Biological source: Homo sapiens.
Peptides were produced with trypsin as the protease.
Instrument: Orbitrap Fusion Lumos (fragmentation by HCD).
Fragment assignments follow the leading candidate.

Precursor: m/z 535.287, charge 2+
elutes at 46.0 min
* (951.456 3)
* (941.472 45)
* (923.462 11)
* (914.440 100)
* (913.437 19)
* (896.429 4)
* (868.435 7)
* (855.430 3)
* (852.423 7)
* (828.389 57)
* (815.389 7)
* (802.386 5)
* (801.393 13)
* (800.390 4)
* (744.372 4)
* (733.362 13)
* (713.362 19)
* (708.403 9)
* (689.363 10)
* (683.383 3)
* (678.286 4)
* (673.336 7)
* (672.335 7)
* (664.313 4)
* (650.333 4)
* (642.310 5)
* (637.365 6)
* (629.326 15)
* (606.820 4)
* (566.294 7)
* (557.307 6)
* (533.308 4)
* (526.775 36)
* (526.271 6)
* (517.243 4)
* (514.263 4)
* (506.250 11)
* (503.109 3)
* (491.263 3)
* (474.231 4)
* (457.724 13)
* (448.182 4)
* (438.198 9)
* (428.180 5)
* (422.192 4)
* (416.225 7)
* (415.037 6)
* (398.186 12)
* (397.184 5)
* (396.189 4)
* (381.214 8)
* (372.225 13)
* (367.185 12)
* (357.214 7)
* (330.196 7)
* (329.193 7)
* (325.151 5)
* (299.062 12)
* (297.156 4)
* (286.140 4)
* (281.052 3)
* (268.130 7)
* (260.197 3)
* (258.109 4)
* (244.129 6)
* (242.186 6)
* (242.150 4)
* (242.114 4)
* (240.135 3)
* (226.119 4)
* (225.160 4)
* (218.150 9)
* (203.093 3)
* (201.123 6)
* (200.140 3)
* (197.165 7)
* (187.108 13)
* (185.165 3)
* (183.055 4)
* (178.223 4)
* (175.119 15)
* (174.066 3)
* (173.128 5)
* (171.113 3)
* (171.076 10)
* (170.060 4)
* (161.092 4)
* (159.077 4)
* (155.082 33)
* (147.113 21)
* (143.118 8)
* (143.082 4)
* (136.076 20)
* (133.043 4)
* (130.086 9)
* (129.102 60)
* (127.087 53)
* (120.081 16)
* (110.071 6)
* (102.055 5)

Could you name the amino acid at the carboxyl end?
K = lysine.

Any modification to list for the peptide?
No modifications to list.

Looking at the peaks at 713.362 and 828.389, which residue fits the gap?
The step is 115.027; aspartate (D) has residue mass 115.027 and matches it.

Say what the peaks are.
147.113 y1 +K; 218.150 y2 +A; 381.214 y3 +Y; 566.294 y5 +GQ; 713.362 y6 +F; 828.389 y7 +D; 941.472 y8 +L; 242.186 b2 +KL; 357.214 b3 +D; 689.363 b6 +FGQ; 852.423 b7 +Y; 923.462 b8 +A; 129.102 y1-18; 130.086 y1-17; 200.140 y2-18; 201.123 y2-17; 491.263 y4-18; 225.160 b2-17; 244.129 b4-17^2; 672.335 b6-17; 526.775 parent-17^2; 448.182 DFGQ internal; 120.081 imm F; 136.076 imm Y

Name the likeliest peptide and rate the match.
KLDFGQYAK, confident

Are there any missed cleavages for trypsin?
1, located after K1.